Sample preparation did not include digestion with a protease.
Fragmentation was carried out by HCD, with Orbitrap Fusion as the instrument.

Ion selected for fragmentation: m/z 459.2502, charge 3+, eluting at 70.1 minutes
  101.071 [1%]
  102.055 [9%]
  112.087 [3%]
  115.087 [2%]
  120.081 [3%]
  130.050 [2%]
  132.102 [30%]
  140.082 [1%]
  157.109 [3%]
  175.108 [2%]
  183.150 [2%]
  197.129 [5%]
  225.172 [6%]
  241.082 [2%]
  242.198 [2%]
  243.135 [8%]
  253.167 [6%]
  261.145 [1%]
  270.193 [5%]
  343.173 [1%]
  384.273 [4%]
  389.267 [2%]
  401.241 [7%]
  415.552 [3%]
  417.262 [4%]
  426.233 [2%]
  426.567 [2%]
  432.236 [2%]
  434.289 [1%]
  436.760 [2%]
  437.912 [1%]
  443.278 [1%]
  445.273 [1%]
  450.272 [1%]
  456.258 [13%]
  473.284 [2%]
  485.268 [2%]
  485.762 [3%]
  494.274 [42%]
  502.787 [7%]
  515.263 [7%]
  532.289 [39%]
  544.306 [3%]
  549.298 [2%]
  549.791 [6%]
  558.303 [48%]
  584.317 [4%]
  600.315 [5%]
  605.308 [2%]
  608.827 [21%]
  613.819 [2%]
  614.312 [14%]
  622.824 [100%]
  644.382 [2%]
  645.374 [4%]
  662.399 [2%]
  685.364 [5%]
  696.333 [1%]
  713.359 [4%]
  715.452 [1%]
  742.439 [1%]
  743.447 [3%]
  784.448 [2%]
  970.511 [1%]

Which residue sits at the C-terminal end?
L/I = leucine or isoleucine.

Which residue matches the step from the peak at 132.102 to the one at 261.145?
The gap equals 129.043 and corresponds to glutamate (E), which has a residue mass of 129.043.

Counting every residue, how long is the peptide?
Residue count: 11.

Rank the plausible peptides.
RLFDLRADQEL
Posterior probability: 0.99

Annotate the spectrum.
101.071 [immonium Q], 102.055 [immonium E], 112.087 [immonium R-NH3], 120.081 [immonium F], 132.102 [y1], 242.198 [a2], 243.135 [y2-H2O], 253.167 [b2-NH3], 261.145 [y2], 270.193 [b2], 343.173 [internal-RAD], 389.267 [a3], 401.241 [b6++], 417.262 [b3], 436.760 [b7++], 456.258 [internal-DLRA], 485.268 [b8-H2O++], 485.762 [b8-NH3++], 494.274 [b8++], 515.263 [b4-NH3], 532.289 [b4], 549.298 [b9-H2O++], 549.791 [b9-NH3++], 558.303 [b9++], 613.819 [b10-H2O++], 614.312 [b10-NH3++], 622.824 [b10++], 645.374 [b5], 713.359 [y6-H2O], 784.448 [b6-NH3], 970.511 [b8-NH3]

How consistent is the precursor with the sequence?
The m/z calculates to 459.2491, so the error is +2.3 ppm.